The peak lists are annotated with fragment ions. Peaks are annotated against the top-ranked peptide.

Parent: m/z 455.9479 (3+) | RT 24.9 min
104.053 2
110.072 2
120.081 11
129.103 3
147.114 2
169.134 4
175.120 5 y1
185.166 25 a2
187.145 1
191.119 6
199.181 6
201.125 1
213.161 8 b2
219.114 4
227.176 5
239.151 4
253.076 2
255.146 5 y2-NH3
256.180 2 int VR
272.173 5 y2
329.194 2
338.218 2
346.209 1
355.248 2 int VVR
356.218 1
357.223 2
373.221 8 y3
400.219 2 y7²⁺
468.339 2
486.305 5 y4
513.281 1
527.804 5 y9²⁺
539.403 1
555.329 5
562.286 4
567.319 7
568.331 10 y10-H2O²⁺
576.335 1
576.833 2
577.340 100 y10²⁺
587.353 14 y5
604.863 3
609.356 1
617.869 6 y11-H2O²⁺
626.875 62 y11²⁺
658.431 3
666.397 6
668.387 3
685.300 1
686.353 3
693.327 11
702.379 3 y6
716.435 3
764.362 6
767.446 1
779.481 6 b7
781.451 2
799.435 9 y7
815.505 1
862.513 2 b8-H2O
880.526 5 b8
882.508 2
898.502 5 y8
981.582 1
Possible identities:
#1 IVVRVPDTLTPR: 99%
Molecular formula: C61H108N18O17
Monoisotopic mass: 1364.8140 Da
Cleavages seen: 11 of 11
Source protein: DnaJ protein, putative (DVU_1876, Q72AW4)
Order not shown by the fragments: none

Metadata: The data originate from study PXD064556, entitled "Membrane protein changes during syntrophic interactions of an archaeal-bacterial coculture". Species in the dataset: Nitratidesulfovibrio vulgaris str. Hildenborough and Methanococcus maripaludis S2. Recorded for this sample: material: whole cells; medium: CCMA medium, anaerobic, 37 °C; time: stationary phase. The proteins underwent trypsin digestion. Run on Orbitrap Exploris 480, fragmented with HCD.